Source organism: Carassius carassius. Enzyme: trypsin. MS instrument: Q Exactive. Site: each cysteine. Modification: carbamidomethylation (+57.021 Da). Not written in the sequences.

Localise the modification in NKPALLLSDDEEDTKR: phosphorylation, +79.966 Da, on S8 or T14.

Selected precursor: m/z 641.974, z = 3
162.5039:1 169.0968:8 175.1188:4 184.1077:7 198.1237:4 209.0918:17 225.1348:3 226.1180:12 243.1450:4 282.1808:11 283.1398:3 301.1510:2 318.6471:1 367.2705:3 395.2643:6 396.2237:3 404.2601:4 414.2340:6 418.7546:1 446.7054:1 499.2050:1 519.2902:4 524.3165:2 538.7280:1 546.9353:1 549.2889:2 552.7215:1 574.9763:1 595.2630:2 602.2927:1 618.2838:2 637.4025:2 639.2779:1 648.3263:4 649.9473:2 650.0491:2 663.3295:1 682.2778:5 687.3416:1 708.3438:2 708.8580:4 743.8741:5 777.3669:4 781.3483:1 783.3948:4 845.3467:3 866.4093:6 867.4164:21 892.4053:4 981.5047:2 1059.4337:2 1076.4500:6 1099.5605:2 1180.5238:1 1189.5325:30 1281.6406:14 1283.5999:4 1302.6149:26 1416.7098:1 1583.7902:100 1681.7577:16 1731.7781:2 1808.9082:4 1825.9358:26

S8 is the site: NKPALLLS[Phospho]DDEEDTKR. With the modification on S8 there is a fit to y(4) at 519.2902, y(6) at 777.3669 and y(7) at 892.4053; with it on T14 there is not.

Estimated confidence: 99%
Interpreted peaks: {"int. PA": 169.0968, "y(1)": 175.1188, "b(2)-H2O": 225.1348, "b(2)-NH3": 226.1180, "b(2)": 243.1450, "int. PAL": 282.1808, "int. PALL": 395.2643, "y(3)": 404.2601, "y(7) 2+": 446.7054, "y(4)": 519.2902, "b(5)": 524.3165, "y(9)-H3PO4 2+": 538.7280, "y(10)-H3PO4 2+": 595.2630, "b(6)": 637.4025, "y(5)": 648.3263, "y(12)-H3PO4 2+": 708.3438, "y(13)-H3PO4 2+": 743.8741, "y(6)": 777.3669, "b(15)-H2O 2+": 866.4093, "y(7)": 892.4053, "y(9)-H3PO4": 1076.4500, "y(10)-H3PO4": 1189.5325, "y(11)-H3PO4": 1302.6149, "y(14)-H3PO4": 1583.7902, "y(14)": 1681.7577, "b(15)-H2O": 1731.7781}